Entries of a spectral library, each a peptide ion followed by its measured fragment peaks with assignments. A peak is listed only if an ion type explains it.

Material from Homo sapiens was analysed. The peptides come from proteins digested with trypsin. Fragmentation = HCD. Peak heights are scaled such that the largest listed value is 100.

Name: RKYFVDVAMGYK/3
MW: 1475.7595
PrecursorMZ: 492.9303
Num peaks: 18
120.082 39 immonium F
129.103 44 y(1)-H2O
130.087 21 y(1)-NH3
136.077 100 immonium Y
147.114 31 y(1)
310.179 14 y(2)
367.201 40 y(3)
405.222 26 b(6)(2+)
498.242 54 y(4)
567.347 11 a(4)
569.280 78 y(5)
595.342 32 b(4)
666.411 11 a(5)
668.346 28 y(6)
694.405 10 b(5)
783.378 88 y(7)
809.442 38 b(6)
882.445 20 y(8)
Confidence: very strong